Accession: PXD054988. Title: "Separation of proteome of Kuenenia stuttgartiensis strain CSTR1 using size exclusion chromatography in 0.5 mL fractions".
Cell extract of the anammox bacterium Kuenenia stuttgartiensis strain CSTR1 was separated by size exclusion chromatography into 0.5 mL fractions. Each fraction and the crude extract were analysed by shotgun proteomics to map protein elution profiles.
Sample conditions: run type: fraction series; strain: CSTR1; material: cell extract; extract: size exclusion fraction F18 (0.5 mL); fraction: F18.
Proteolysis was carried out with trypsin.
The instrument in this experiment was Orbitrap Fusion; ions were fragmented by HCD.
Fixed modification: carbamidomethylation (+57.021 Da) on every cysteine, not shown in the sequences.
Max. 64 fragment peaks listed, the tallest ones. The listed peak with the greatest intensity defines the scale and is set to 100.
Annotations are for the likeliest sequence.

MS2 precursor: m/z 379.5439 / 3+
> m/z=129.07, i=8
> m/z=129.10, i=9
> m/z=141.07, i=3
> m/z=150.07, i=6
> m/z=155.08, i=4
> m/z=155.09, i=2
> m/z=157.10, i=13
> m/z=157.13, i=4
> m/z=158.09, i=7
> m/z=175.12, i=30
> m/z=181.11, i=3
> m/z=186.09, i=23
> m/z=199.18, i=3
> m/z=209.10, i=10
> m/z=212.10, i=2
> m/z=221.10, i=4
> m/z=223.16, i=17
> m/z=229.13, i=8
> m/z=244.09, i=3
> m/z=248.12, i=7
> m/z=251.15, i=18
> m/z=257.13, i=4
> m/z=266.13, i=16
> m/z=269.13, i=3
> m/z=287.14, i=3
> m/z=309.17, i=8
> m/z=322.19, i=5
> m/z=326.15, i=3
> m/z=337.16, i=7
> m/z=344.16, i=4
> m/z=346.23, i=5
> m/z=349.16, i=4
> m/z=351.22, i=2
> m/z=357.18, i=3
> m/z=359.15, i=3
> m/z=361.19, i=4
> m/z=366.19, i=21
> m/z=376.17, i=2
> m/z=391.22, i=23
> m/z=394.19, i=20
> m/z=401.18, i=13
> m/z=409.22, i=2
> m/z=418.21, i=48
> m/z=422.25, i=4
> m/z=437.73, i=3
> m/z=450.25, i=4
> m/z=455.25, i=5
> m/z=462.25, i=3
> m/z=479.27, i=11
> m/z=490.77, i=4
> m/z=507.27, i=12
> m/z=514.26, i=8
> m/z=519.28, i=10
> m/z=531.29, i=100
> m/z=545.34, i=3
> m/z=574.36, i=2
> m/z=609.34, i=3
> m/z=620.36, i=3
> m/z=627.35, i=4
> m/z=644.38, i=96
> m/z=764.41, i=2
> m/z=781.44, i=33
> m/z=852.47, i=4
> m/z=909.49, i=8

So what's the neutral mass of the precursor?
A neutral mass of 1135.610 Da follows from (m/z − 1.00728) × 3.

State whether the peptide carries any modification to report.
No.

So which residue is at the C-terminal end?
R, that is, arginine.

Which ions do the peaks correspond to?
y1 = 175.12 | y3 = 361.19 | y4 = 418.21 | y5 = 531.29 | y6 = 644.38 | y7 = 781.44 | y7(2+) = 391.22 | y8 = 852.47 | y9 = 909.49 | y9(2+) = 455.25 | y10(2+) = 490.77 | y11(2+) = 519.28 | b2 = 157.10 | y1-NH3 = 158.09 | y2-NH3 = 287.14 | y3-NH3 = 344.16 | y4-NH3 = 401.18 | y5-NH3 = 514.26 | y6-NH3 = 627.35 | y7-NH3 = 764.41 | a2 = 129.10 | int GA = 129.07 | int AH-CO = 181.11 | int GAG = 186.09 | int AH = 209.10 | int HL-CO = 223.16 | int GGE = 244.09 | int HL = 251.15 | int GAGA = 257.13 | int GAH = 266.13 | int AHL = 322.19 | int AGAH = 337.16 | int LGGE = 357.18

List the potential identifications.
VGAGAHLLGGER
Reliability: very high

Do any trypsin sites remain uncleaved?
None.

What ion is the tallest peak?
For m/z 531.29, the assignment is y5: the last 5 residues (LGGER), charge 1+.